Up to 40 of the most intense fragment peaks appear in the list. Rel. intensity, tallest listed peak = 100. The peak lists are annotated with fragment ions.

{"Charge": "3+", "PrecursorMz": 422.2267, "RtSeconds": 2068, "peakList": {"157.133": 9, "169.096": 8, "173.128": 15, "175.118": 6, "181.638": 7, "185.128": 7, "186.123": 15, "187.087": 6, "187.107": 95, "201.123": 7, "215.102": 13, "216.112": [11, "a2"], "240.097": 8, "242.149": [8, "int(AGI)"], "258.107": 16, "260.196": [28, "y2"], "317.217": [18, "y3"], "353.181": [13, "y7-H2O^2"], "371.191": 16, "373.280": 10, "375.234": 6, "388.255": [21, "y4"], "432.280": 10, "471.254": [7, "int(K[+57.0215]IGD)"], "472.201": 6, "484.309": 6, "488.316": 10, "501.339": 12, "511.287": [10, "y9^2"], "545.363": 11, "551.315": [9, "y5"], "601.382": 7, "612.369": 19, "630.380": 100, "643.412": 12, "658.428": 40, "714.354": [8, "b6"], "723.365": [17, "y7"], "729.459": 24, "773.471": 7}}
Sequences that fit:
1. GWK[+57.0215]IGDYAGIK | 70%
2. other | 30%

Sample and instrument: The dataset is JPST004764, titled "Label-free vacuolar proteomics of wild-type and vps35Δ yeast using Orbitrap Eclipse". Species sampled: Saccharomyces cerevisiae. The sample: strain: BY4741; material: isolated vacuoles; genotype: vps35 deletion; time: stationary phase. The proteins had been digested by trypsin. Fragmentation by HCD; spectra measured on Orbitrap Eclipse.